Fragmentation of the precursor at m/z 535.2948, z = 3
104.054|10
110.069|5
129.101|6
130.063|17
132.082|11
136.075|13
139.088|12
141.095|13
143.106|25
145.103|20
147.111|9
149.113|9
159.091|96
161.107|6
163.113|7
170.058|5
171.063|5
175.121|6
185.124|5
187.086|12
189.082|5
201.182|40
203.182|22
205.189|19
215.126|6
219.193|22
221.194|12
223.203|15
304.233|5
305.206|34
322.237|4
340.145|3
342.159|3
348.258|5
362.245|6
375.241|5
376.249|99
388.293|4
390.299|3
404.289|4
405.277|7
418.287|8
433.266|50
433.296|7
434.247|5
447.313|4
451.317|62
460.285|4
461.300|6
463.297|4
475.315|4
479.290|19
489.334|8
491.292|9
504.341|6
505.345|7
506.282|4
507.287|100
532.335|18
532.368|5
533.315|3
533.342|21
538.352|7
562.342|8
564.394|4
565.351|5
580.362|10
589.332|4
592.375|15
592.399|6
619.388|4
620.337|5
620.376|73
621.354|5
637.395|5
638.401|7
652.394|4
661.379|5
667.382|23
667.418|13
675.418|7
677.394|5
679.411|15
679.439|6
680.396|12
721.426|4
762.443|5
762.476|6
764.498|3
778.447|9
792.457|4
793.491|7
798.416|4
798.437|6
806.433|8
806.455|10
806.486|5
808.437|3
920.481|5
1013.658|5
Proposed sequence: [iTRAQ8plex]-AMLWMSEK[iTRAQ8plex]
Assignment confidence: 0.99
Theoretical neutral mass: 1602.8723 Da
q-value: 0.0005
Assigned peaks: 104.054 imm(M), 159.091 imm(W), 348.258 a1, 376.249 b1, 451.317 y1, 479.290 a2, 507.287 b2, 562.342 y2-H2O, 580.362 y2, 592.375 a3, 620.376 b3, 667.382 y3, 798.437 y4, 806.455 b4

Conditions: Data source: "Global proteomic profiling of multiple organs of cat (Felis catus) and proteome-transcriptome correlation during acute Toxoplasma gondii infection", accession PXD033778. The sample was prepared from Felis catus. Tissue lysed in urea/thiourea, trypsin digestion, 8-plex iTRAQ labelling, SCX into 20 fractions, nanoLC on C18, TripleTOF 5600 data-dependent acquisition. Recorded for this sample: time: 7 days post-infection. Protease: trypsin. For these measurements the instrument was TripleTOF 5600.